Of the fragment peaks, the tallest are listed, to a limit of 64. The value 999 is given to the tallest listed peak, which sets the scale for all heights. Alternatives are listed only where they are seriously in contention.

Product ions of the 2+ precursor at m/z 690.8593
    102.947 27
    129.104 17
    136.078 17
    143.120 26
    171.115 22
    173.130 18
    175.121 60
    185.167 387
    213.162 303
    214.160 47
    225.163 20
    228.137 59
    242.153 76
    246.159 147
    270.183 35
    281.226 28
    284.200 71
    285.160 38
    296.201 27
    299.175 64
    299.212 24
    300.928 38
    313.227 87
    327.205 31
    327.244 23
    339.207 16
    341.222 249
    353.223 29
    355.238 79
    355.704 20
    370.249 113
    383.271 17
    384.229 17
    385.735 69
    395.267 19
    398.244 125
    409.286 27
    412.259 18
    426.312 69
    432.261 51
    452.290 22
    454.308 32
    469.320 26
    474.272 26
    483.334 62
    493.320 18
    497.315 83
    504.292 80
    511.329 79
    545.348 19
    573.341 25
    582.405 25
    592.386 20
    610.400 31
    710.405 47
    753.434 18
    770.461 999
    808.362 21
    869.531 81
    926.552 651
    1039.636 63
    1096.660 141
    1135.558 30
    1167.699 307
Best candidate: [Gln->pyro-Glu]-QFDPSLHVIDAR
Confidence: 90%
Elemental formula: C62H93N17O19 | Calculated monoisotopic mass: 1379.6834 Da | Error: +15.0 ppm | Explained intensity: 8% | Protein: NADP-dependent oxidoreductase (KII88_08345, A0AB35G199) | Residues: 183-194 | Organism: Leuconostoc gelidum | Observed mass: 1379.704 Da | Stretches of unproven order: Q1-D3, P4-L6, I9-D10
Assigned peaks:
- y1, 175.121
- y2, 246.159
- y6^2, 355.704
- y4, 474.272
- y9^2, 504.292
- y5, 573.341
- y6, 710.405
- b7, 808.362
- b10, 1135.558

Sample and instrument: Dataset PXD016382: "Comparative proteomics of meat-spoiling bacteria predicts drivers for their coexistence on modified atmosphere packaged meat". Experimental condition: material: bacterial cells; medium: meat simulation medium; time: exponential growth phase. For digestion, trypsin was used. Spectra were recorded on Q Exactive HF-X using HCD fragmentation.